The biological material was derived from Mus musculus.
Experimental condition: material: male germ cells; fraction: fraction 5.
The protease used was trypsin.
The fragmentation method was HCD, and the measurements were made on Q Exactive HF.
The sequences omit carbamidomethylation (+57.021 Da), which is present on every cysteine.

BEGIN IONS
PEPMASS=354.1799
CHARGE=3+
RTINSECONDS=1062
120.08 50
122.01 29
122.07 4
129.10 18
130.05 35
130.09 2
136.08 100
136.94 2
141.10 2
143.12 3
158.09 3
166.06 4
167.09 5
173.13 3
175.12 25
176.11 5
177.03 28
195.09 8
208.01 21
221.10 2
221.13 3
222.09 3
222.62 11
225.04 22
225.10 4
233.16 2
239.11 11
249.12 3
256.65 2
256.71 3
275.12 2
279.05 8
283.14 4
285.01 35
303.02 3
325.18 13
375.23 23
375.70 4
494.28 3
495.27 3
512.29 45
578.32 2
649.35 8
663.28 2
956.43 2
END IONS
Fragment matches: 175.12 -> y1 +R | 375.23 -> y3 +SI | 512.29 -> y4 +H | 256.65 -> y4^2 | 649.35 -> y5 +H | 325.18 -> y5^2 | 375.70 -> y6^2 +T | 275.12 -> b4^2 | 158.09 -> y1-17 | 494.28 -> y4-18 | 495.27 -> y4-17 | 283.14 -> a2 | 221.10 -> TH-18 internal | 221.13 -> FT-28 internal | 225.10 -> HS internal | 239.11 -> TH internal | 249.12 -> FT internal | 120.08 -> F immonium | 136.08 -> Y immonium
Rank 1: YFTHHSIR
Conf.: 99%
Modifications: none | Theoretical neutral mass: 1059.5250 Da | Mass error: -6.7 ppm | Matched intensity: 54% | Bonds covered: 5 of 7 | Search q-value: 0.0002 | Protein's organism: Mus musculus